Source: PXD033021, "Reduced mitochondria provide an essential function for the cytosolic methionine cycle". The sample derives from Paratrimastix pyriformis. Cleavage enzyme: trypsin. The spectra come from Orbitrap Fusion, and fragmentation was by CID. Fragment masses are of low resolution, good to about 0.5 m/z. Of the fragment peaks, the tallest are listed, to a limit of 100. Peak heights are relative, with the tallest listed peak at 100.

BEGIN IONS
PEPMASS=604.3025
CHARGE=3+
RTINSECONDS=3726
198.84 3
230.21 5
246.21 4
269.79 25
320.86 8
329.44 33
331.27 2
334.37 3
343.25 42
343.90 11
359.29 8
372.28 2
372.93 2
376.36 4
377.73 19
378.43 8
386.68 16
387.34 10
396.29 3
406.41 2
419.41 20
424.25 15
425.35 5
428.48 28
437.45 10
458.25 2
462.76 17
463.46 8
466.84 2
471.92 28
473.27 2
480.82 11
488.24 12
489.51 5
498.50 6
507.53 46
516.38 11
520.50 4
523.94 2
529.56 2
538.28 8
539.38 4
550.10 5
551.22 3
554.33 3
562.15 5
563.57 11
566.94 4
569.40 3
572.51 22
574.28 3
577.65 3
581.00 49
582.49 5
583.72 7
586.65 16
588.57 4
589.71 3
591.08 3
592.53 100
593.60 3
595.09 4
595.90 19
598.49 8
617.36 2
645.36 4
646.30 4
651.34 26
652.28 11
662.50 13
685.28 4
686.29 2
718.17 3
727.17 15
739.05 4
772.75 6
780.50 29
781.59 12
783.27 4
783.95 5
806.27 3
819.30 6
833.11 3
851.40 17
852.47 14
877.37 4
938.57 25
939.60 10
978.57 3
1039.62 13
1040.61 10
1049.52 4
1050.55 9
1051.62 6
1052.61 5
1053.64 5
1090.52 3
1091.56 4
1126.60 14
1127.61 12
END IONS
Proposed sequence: (+229.16)-GHNFSTSAEYEIAR
Match confidence: 0.99
Modified residues: a TMT 6/10/11-plex tag on the N-terminus | Chemical formula: C76[13C]4H120N21[15N]O26 | Precursor mass error: +0.4 ppm | Matched intensity: 48% | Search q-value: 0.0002 | From protein: Actin 2 (PAPYR_5869, A0ABQ8UGT6) | Position in protein: 284-297
Ion assignments: 246.21 is y2 | 269.79 is b3++ | 343.25 is b4++ | 359.29 is y3 | 386.68 is b5++ | 396.29 is a2 | 424.25 is b2 | 425.35 is b2 M+1 | 437.45 is b6++ | 471.92 is b7-H2O++ | 480.82 is b7++ | 488.24 is y4 | 507.53 is b8-H2O++ | 516.38 is b8++ | 538.28 is b3 | 581.00 is b9++ | 651.34 is y5 | 652.28 is y5 M+1 | 662.50 is b10++ | 727.17 is b11++ | 780.50 is y6 | 781.59 is y6 M+1 | 851.40 is y7 | 938.57 is y8 | 939.60 is y8 M+1 | 1039.62 is y9 | 1040.61 is y9 M+1 | 1126.60 is y10 | 1127.61 is y10 M+1